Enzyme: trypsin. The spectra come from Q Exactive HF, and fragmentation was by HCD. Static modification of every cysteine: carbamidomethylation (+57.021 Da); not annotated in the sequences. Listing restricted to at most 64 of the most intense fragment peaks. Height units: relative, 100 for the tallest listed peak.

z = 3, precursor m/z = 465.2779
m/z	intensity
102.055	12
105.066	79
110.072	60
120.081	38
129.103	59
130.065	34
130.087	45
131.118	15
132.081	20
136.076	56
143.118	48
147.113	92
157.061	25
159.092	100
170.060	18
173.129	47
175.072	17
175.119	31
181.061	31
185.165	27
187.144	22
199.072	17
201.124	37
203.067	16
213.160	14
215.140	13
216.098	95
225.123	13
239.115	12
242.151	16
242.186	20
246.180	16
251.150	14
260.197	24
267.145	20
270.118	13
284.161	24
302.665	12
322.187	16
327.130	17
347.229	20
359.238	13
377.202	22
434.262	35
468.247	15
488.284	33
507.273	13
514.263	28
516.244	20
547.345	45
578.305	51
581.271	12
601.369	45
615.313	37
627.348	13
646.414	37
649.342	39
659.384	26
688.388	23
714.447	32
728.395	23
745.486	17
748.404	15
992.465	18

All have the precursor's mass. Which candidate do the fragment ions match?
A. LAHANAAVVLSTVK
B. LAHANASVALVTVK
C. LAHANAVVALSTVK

(A)
Per candidate, the matched b and y ions number 12 for A, 6 for B and 8 for C.

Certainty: very strong
Fragment ions: 147.113 is y1+, 110.072 is imm. H, 129.103 is y1-H2O+, 578.305 is b6+, 547.345 is y5+, 130.087 is y1-NH3+, 649.342 is b7+, 646.414 is y6+, 434.262 is y4+, 347.229 is y3+, 745.486 is y7+, 246.180 is y2+, 242.151 is int. AAV, 322.187 is b3+, 748.404 is b8+, 507.273 is b5+
Likely interfering peptide: SQWSDYLHTEK, charge 3, m/z 465.22; its peaks: 216.098 is b2+, 377.202 is y3+, 514.263 is y4+, 627.348 is y5+, 992.465 is y8+